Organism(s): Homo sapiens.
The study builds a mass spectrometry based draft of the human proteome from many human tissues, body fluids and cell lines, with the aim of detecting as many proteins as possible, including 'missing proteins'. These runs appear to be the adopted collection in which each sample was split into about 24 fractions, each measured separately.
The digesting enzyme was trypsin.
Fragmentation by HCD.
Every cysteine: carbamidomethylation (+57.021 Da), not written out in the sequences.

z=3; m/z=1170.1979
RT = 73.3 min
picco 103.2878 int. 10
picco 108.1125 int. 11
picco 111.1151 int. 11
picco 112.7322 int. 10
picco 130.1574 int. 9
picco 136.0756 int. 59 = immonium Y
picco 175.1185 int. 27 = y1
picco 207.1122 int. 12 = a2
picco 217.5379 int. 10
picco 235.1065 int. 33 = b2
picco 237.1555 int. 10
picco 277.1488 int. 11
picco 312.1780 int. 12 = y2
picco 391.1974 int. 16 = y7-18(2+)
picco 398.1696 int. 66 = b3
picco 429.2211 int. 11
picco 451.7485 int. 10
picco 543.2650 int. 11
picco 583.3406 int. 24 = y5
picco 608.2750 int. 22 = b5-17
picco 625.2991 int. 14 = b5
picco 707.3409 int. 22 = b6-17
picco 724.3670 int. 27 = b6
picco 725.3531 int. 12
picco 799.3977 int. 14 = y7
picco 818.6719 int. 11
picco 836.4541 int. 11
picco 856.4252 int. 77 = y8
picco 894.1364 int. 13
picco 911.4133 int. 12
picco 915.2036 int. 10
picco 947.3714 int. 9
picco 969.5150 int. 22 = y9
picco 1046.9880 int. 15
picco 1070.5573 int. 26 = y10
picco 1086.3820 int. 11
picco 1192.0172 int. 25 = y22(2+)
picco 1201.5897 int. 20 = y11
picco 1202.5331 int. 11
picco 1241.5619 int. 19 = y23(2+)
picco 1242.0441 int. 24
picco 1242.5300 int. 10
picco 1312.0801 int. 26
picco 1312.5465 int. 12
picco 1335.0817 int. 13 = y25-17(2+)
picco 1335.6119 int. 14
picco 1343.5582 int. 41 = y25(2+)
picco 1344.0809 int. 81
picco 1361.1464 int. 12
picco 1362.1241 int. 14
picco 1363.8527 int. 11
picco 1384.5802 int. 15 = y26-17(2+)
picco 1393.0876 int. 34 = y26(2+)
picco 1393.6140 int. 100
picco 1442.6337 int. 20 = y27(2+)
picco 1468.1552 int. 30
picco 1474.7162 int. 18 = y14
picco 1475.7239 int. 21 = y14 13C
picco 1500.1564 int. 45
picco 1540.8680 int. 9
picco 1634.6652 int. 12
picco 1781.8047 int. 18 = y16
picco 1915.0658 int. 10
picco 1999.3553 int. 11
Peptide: YAYLNVVGM(ox)VGSIDNDFCGTDMTIGTDSALHR (confidence 99%)
Formula: C149H230N40O52S3; Intensity explained: 53%; Bond coverage: 17 of 31; Protein's organism: Homo sapiens; Observed mass: 3507.572 Da